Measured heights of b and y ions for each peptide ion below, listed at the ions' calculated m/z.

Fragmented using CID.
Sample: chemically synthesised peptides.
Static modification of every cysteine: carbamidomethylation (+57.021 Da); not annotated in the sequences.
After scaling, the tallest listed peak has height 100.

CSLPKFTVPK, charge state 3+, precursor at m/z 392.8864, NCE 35
{147.113, 20.5%} (y1)
{222.644, 4.1%} (y4^2+)
{244.166, 35.6%} (y2)
{248.070, 15.1%} (b2)
{293.655, 24.7%} (b5^2+)
{296.179, 63.0%} (y5^2+)
{343.234, 47.9%} (y3)
{360.226, 11.0%} (y6^2+)
{361.154, 28.8%} (b3)
{367.189, 17.8%} (b6^2+)
{408.753, 100.0%} (y7^2+)
{417.713, 5.5%} (b7^2+)
{444.282, 56.2%} (y4)
{458.207, 27.4%} (b4)
{465.295, 68.5%} (y8^2+)
{467.247, 12.3%} (b8^2+)
{508.811, 56.2%} (y9^2+)
{515.773, 13.7%} (b9^2+)
{586.302, 11.0%} (b5)
{591.350, 39.7%} (y5)
{816.498, 4.1%} (y7)
{834.418, 2.7%} (b7)
{933.486, 4.1%} (b8)

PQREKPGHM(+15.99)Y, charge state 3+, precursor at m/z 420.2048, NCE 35
{182.081, 8.8%} (y1)
{310.628, 35.3%} (y5^2+)
{320.182, 64.7%} (b5^2+)
{329.117, 50.0%} (y2)
{368.709, 2.9%} (b6^2+)
{382.220, 5.9%} (b3)
{466.175, 100.0%} (y3)
{511.262, 2.9%} (b4)
{517.248, 5.9%} (y8^2+)
{539.267, 26.5%} (b9^2+)
{581.277, 11.8%} (y9^2+)
{620.250, 26.5%} (y5)
{639.357, 14.7%} (b5)

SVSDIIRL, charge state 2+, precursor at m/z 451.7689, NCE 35
{187.108, 29.0%} (b2)
{274.140, 3.0%} (b3)
{288.203, 11.0%} (y2)
{358.719, 5.0%} (y6^2+)
{386.222, 15.0%} (b7^2+)
{389.167, 4.0%} (b4)
{401.287, 21.0%} (y3)
{502.251, 9.0%} (b5)
{514.371, 6.0%} (y4)
{615.335, 5.0%} (b6)
{629.398, 7.0%} (y5)
{716.430, 100.0%} (y6)
{771.436, 9.0%} (b7)

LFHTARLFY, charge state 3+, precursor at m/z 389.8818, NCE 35
{182.081, 27.0%} (y1)
{250.137, 1.0%} (b4^2+)
{261.160, 2.0%} (b2)
{285.655, 4.0%} (b5^2+)
{329.150, 7.0%} (y2)
{363.706, 11.0%} (b6^2+)
{398.219, 3.0%} (b3)
{420.248, 16.0%} (b7^2+)
{442.234, 1.0%} (y3)
{454.243, 6.0%} (y7^2+)
{493.782, 60.0%} (b8^2+)
{527.777, 100.0%} (y8^2+)
{598.335, 3.0%} (y4)
{669.372, 1.0%} (y5)
{770.420, 3.0%} (y6)
{839.489, 3.0%} (b7)

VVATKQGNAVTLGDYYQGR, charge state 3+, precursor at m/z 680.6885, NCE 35
{199.144, 2.0%} (b2)
{232.140, 4.0%} (y2)
{270.181, 2.0%} (b3)
{343.666, 1.0%} (y5^2+)
{360.199, 8.0%} (y3)
{371.229, 4.0%} (b4)
{435.246, 6.0%} (b9^2+)
{484.780, 16.0%} (b10^2+)
{486.233, 10.0%} (y8^2+)
{499.324, 5.0%} (b5)
{523.262, 25.0%} (y4)
{535.304, 22.0%} (b11^2+)
{536.757, 23.0%} (y9^2+)
{586.291, 5.0%} (y10^2+)
{591.846, 23.0%} (b12^2+)
{620.356, 12.0%} (b13^2+)
{627.382, 2.0%} (b6)
{686.326, 8.0%} (y5)
{707.341, 1.0%} (y13^2+)
{759.402, 9.0%} (b15^2+)
{771.371, 5.0%} (y14^2+)
{798.447, 2.0%} (b8)
{801.353, 27.0%} (y6)
{835.418, 3.0%} (y15^2+)
{840.933, 10.0%} (b16^2+)
{858.374, 100.0%} (y7)
{869.484, 10.0%} (b9)
{885.942, 6.0%} (y16^2+)
{904.963, 20.0%} (b17^2+)
{921.461, 49.0%} (y17^2+)
{933.473, 2.0%} (b18^2+)
{968.552, 16.0%} (b10)
{970.995, 3.0%} (y18^2+)
{971.458, 17.0%} (y8)
{1069.600, 5.0%} (b11)
{1072.506, 26.0%} (y9)
{1171.574, 1.0%} (y10)
{1182.684, 1.0%} (b12)

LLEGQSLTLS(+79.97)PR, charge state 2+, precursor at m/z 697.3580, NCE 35
{227.175, 18.0%} (b2)
{272.172, 47.0%} (y2)
{356.218, 7.0%} (b3)
{383.697, 3.0%} (y6^2+)
{413.239, 6.0%} (b4)
{427.213, 2.0%} (y7^2+)
{439.170, 73.0%} (y3)
{491.242, 5.0%} (y8^2+)
{519.753, 4.0%} (y9^2+)
{541.298, 30.0%} (b5)
{552.254, 27.0%} (y4)
{584.274, 45.0%} (y10^2+)
{628.330, 18.0%} (b6)
{640.816, 45.0%} (y11^2+)
{653.302, 100.0%} (y5)
{741.414, 16.0%} (b7)
{766.386, 28.0%} (y6)
{842.462, 8.0%} (b8)
{853.418, 57.0%} (y7)
{955.546, 31.0%} (b9)
{981.477, 3.0%} (y8)
{1038.498, 35.0%} (y9)
{1167.541, 26.0%} (y10)
{1219.597, 3.0%} (b11)

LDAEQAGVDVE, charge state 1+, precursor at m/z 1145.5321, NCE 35
{362.156, 2.0%} (y3)
{429.198, 3.0%} (b4)
{518.246, 1.0%} (y5)
{557.257, 3.0%} (b5)
{589.283, 7.0%} (y6)
{628.294, 15.0%} (b6)
{685.315, 3.0%} (b7)
{717.341, 6.0%} (y7)
{784.384, 60.0%} (b8)
{846.384, 4.0%} (y8)
{899.411, 76.0%} (b9)
{917.421, 3.0%} (y9)
{998.479, 100.0%} (b10)
{1032.448, 3.0%} (y10)

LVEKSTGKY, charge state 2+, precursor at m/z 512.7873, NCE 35
{182.081, 47.4%} (y1)
{213.160, 47.4%} (b2)
{279.168, 1.8%} (b5^2+)
{310.176, 7.0%} (y2)
{342.202, 8.8%} (b3)
{367.198, 8.8%} (y3)
{406.711, 24.6%} (y7^2+)
{422.250, 87.7%} (b8^2+)
{456.245, 29.8%} (y8^2+)
{468.245, 15.8%} (y4)
{470.297, 7.0%} (b4)
{555.277, 24.6%} (y5)
{557.329, 3.5%} (b5)
{658.377, 5.3%} (b6)
{683.372, 26.3%} (y6)
{715.398, 10.5%} (b7)
{812.415, 100.0%} (y7)
{843.493, 43.8%} (b8)
{911.483, 7.0%} (y8)

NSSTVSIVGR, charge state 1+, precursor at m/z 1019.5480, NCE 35
{289.114, 5.9%} (b3)
{331.209, 22.1%} (y3)
{390.162, 7.4%} (b4)
{444.293, 44.1%} (y4)
{489.230, 8.8%} (b5)
{531.325, 64.7%} (y5)
{576.262, 33.8%} (b6)
{630.393, 51.5%} (y6)
{689.346, 33.8%} (b7)
{731.441, 76.5%} (y7)
{788.415, 38.2%} (b8)
{818.473, 100.0%} (y8)
{845.436, 14.7%} (b9)
{905.505, 100.0%} (y9)

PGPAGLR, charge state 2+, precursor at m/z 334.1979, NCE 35
{155.081, 22.0%} (b2)
{175.119, 6.0%} (y1)
{252.134, 1.0%} (b3)
{257.161, 100.0%} (y5^2+)
{285.672, 4.0%} (y6^2+)
{288.203, 2.0%} (y2)
{323.171, 9.0%} (b4)
{345.224, 14.0%} (y3)
{380.193, 3.0%} (b5)
{416.262, 11.0%} (y4)
{493.277, 3.0%} (b6)
{513.314, 54.0%} (y5)
{570.336, 36.0%} (y6)